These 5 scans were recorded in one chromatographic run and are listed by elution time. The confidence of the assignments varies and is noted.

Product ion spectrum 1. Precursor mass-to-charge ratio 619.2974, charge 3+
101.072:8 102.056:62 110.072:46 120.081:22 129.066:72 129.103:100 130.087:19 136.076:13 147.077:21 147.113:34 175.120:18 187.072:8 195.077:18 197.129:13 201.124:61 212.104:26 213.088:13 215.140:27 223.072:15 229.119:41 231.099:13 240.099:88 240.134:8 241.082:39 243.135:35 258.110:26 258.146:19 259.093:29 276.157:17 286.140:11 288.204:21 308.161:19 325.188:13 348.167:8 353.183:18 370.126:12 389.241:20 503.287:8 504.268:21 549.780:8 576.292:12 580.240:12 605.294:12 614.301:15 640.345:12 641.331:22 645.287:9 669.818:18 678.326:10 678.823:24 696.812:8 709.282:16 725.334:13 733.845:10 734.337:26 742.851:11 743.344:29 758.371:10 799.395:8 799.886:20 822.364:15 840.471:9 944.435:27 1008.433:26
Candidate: EQLEEEEEAKHN(+0.98)LEK
Reliability: good, 90%
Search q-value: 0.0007; Taxon: Homo sapiens
Ion assignments:
101.072 8 imm(Q)
102.056 62 a1
110.072 46 imm(H)
120.081 22 n/a
129.066 72 n/a
129.103 100 y1-H2O
130.087 19 y1-NH3
136.076 13 n/a
147.077 21 n/a
147.113 34 y1
175.120 18 n/a
187.072 8 n/a
195.077 18 n/a
197.129 13 n/a
201.124 61 int. N(+0.98)L-CO
212.104 26 n/a
213.088 13 n/a
215.140 27 int. LE-CO
223.072 15 n/a
229.119 41 int. N(+0.98)L
231.099 13 int. EE-CO
240.099 88 b2-H2O
240.134 8 n/a
241.082 39 b2-NH3
243.135 35 int. LE
258.110 26 b2
258.146 19 y2-H2O
259.093 29 int. EE
276.157 17 y2
286.140 11 n/a
288.204 21 n/a
308.161 19 n/a
325.188 13 n/a
348.167 8 n/a
353.183 18 b3-H2O
370.126 12 n/a
389.241 20 y3
503.287 8 n/a
504.268 21 y4
549.780 8 y9(2+)
576.292 12 n/a
580.240 12 n/a
605.294 12 y10-H2O(2+)
614.301 15 y10(2+)
640.345 12 n/a
641.331 22 y5
645.287 9 n/a
669.818 18 y11-H2O(2+)
678.326 10 n/a
678.823 24 y11(2+)
696.812 8 n/a
709.282 16 n/a
725.334 13 n/a
733.845 10 n/a
734.337 26 y12-H2O(2+)
742.851 11 n/a
743.344 29 y12(2+)
758.371 10 n/a
799.395 8 n/a
799.886 20 y13(2+)
822.364 15 n/a
840.471 9 y7
944.435 27 n/a
1008.433 26 n/a

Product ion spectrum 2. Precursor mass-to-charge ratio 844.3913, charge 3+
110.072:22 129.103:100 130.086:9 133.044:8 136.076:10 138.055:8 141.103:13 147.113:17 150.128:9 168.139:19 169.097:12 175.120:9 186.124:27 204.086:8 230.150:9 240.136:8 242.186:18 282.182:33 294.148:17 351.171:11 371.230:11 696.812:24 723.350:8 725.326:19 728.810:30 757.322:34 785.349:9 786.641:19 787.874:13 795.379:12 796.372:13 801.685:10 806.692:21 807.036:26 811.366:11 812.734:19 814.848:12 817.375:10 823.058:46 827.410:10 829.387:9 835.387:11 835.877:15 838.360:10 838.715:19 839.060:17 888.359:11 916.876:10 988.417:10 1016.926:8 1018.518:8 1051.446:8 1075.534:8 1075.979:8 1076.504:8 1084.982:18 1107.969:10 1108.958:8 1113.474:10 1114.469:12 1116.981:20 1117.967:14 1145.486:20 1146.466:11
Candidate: LKEQSIFGDHRDEEEETH(+57.02)M(+15.99)K
Reliability: speculative, 5%
Close rivals: LKEQSIFGDH(+57.02)RDEEEETHM(+15.99)K (speculative, 5%); LKEQSIFGDHRDE(+57.02)EEETHM(+15.99)K (speculative, 5%); LKEQSIFGDHRDEE(+57.02)EETHM(+15.99)K (speculative, 5%)
The doubt is over which residue is modified.
Ion assignments (top candidate):
110.072 22 imm(H)
129.103 100 y1-H2O
130.086 9 y1-NH3
133.044 8 n/a
136.076 10 n/a
138.055 8 n/a
141.103 13 n/a
147.113 17 y1
150.128 9 n/a
168.139 19 n/a
169.097 12 n/a
175.120 9 n/a
186.124 27 n/a
204.086 8 n/a
230.150 9 y2-CH4SO
240.136 8 n/a
242.186 18 b2
282.182 33 n/a
294.148 17 y2
351.171 11 n/a
371.230 11 b3
696.812 24 n/a
723.350 8 n/a
725.326 19 y11-CH4SO(2+)
728.810 30 n/a
757.322 34 y11(2+)
785.349 9 n/a
786.641 19 n/a
787.874 13 n/a
795.379 12 n/a
796.372 13 n/a
801.685 10 n/a
806.692 21 y19(3+)
807.036 26 n/a
811.366 11 n/a
812.734 19 n/a
814.848 12 n/a
817.375 10 n/a
823.058 46 precursor-CH4SO(3+)
827.410 10 n/a
829.387 9 n/a
835.387 11 n/a
835.877 15 n/a
838.360 10 n/a
838.715 19 precursor-NH3(3+)
839.060 17 n/a
888.359 11 n/a
916.876 10 y14(2+)
988.417 10 n/a
1016.926 8 y16(2+)
1018.518 8 b9
1051.446 8 n/a
1075.534 8 n/a
1075.979 8 n/a
1076.504 8 n/a
1084.982 18 n/a
1107.969 10 n/a
1108.958 8 n/a
1113.474 10 n/a
1114.469 12 n/a
1116.981 20 n/a
1117.967 14 n/a
1145.486 20 y18(2+)
1146.466 11 n/a

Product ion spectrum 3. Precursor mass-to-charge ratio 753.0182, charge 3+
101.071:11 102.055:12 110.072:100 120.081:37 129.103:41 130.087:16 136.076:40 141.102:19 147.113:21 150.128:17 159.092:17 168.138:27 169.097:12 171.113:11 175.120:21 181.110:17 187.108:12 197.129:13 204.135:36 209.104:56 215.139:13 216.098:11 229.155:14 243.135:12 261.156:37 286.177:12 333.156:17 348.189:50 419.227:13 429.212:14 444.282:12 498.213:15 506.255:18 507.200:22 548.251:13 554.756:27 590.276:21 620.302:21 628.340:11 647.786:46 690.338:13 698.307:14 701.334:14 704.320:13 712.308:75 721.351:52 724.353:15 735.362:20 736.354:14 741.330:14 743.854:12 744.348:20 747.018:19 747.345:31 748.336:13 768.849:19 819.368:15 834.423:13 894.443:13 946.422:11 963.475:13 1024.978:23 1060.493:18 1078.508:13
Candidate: none found

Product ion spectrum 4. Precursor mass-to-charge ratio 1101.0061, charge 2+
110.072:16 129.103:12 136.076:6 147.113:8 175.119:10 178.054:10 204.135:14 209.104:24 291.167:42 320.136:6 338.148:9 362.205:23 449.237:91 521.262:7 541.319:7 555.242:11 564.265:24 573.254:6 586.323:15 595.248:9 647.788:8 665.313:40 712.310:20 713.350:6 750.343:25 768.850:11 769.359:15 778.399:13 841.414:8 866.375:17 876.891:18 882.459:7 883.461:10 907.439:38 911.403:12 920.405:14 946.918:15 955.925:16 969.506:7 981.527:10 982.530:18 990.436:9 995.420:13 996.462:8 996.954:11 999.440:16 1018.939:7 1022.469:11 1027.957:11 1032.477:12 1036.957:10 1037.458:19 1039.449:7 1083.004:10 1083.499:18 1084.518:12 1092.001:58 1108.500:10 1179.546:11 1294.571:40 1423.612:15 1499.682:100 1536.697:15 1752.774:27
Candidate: HAEQERDELADEITN(+0.98)SASGK
Reliability: firm, 99%
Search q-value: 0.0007; Taxon: Homo sapiens
Ion assignments:
110.072 16 imm(H)
129.103 12 y1-H2O
136.076 6 n/a
147.113 8 y1
175.119 10 n/a
178.054 10 n/a
204.135 14 y2
209.104 24 b2
291.167 42 y3
320.136 6 b3-H2O
338.148 9 b3
362.205 23 y4
449.237 91 y5
521.262 7 n/a
541.319 7 n/a
555.242 11 n/a
564.265 24 y6
573.254 6 n/a
586.323 15 n/a
595.248 9 b5
647.788 8 b11(2+)
665.313 40 y7
712.310 20 b12(2+)
713.350 6 n/a
750.343 25 n/a
768.850 11 b13(2+)
769.359 15 b13(2+) M+1
778.399 13 y8
841.414 8 n/a
866.375 17 b7
876.891 18 b15(2+)
882.459 7 n/a
883.461 10 n/a
907.439 38 y9
911.403 12 b16-H2O(2+)
920.405 14 b16(2+)
946.918 15 b17-H2O(2+)
955.925 16 b17(2+)
969.506 7 n/a
981.527 10 n/a
982.530 18 n/a
990.436 9 b18-H2O(2+)
995.420 13 b8
996.462 8 n/a
996.954 11 y18(2+)
999.440 16 b18(2+)
1018.939 7 b19-H2O(2+)
1022.469 11 y10
1027.957 11 b19(2+)
1032.477 12 y19(2+)
1036.957 10 n/a
1037.458 19 n/a
1039.449 7 n/a
1083.004 10 n/a
1083.499 18 n/a
1084.518 12 n/a
1092.001 58 precursor-H2O(2+)
1108.500 10 b9
1179.546 11 b10
1294.571 40 b11
1423.612 15 b12
1499.682 100 n/a
1536.697 15 b13
1752.774 27 b15

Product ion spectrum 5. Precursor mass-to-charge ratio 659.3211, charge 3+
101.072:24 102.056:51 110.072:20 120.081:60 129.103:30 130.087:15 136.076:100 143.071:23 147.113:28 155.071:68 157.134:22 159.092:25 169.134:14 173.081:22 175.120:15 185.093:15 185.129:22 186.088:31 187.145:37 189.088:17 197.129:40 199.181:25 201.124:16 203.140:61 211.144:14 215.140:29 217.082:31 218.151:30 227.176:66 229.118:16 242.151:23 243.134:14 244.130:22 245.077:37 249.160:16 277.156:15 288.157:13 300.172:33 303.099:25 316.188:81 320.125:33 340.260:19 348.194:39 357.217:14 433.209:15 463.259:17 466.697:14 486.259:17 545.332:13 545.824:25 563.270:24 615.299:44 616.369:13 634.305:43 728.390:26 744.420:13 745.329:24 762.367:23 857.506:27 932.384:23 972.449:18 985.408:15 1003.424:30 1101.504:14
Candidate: no reliable match

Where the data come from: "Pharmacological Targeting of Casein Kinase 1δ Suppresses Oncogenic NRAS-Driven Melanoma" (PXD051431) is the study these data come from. Species of origin: Homo sapiens. The study asks how oncogenic NRAS Q61 mutants are stabilised in melanoma and identifies CK1δ and the deubiquitinase USP46 as regulators. Tandem affinity purification coupled to mass spectrometry was used to find interactors of FLAG-S-tagged NRAS Q61R and USP46, compared with an empty vector control, in melanoma cells. Conditions of this sample: strain: SK-MEL-103; material: cells; treatment: bait: FLAG-S-NRAS Q61R; extract: tandem affinity purification (anti-FLAG then S-protein). Protein cleavage by trypsin. The instrument in this experiment was Q Exactive; ions were fragmented by HCD.